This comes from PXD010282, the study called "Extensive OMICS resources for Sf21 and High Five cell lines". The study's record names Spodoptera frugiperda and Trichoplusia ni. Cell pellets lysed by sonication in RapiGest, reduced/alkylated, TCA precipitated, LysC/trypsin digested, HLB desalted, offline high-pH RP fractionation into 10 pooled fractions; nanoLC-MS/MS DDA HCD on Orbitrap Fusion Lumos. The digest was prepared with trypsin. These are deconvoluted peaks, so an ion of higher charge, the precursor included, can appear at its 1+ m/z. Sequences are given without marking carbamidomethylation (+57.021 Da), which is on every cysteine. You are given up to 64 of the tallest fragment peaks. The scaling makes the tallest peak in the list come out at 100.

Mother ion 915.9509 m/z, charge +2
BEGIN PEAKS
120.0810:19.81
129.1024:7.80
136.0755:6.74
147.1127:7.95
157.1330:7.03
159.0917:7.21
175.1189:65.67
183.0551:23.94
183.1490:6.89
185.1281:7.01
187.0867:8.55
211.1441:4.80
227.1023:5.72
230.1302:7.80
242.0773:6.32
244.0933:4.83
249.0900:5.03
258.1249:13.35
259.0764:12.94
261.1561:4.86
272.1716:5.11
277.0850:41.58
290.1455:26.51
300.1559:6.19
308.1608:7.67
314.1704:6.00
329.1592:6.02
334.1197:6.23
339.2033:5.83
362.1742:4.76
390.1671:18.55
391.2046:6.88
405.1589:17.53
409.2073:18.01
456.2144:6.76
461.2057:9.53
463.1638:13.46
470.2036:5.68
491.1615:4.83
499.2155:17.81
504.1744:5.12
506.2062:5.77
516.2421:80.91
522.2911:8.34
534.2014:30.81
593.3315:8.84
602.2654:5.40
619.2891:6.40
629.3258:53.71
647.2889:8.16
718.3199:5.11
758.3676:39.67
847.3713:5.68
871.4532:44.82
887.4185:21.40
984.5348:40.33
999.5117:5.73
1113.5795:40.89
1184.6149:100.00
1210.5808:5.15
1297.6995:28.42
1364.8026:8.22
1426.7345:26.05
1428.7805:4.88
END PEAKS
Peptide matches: {"AWM[Oxidation]EIAELLELPEDR": "99%"}
Formula: C81H127N19O27S
Theoretical neutral mass: 1829.8870 Da
Intensity explained: 78%
Bonds covered: 12 of 14
Neutral mass: 1829.887 Da
Fragment matches:
BEGIN PEAKS
120.0810:19.81 "?"
129.1024:7.80 "?"
136.0755:6.74 "?"
147.1127:7.95 "?"
157.1330:7.03 "internal IA-CO"
159.0917:7.21 "imm W"
175.1189:65.67 "y1"
183.0551:23.94 "?"
183.1490:6.89 "internal LP-CO"
185.1281:7.01 "internal IA"
187.0867:8.55 "?"
211.1441:4.80 "internal LP"
227.1023:5.72 "internal PE"
230.1302:7.80 "a2"
242.0773:6.32 "?"
244.0933:4.83 "?"
249.0900:5.03 "internal M[Oxidation]E-CO"
258.1249:13.35 "b2"
259.0764:12.94 "internal M[Oxidation]E-H2O"
261.1561:4.86 "?"
272.1716:5.11 "?"
277.0850:41.58 "internal M[Oxidation]E"
290.1455:26.51 "y2"
300.1559:6.19 "?"
308.1608:7.67 "?"
314.1704:6.00 "internal EIA"
329.1592:6.02 "?"
334.1197:6.23 "internal WM[Oxidation]"
339.2033:5.83 "?"
362.1742:4.76 "?"
390.1671:18.55 "internal M[Oxidation]EI"
391.2046:6.88 "?"
405.1589:17.53 "b3"
409.2073:18.01 "?"
456.2144:6.76 "?"
461.2057:9.53 "internal M[Oxidation]EIA"
463.1638:13.46 "internal WM[Oxidation]E"
470.2036:5.68 "b4-CH4SO"
491.1615:4.83 "?"
499.2155:17.81 "y4-NH3"
504.1744:5.12 "?"
506.2062:5.77 "a4"
516.2421:80.91 "y4"
522.2911:8.34 "?"
534.2014:30.81 "b4"
593.3315:8.84 "?"
602.2654:5.40 "?"
619.2891:6.40 "a5"
629.3258:53.71 "y5"
647.2889:8.16 "b5"
718.3199:5.11 "b6"
758.3676:39.67 "y6"
847.3713:5.68 "b7"
871.4532:44.82 "y7"
887.4185:21.40 "?"
984.5348:40.33 "y8"
999.5117:5.73 "?"
1113.5795:40.89 "y9"
1184.6149:100.00 "y10"
1210.5808:5.15 "?"
1297.6995:28.42 "y11"
1364.8026:8.22 "?"
1426.7345:26.05 "y12"
1428.7805:4.88 "?"
END PEAKS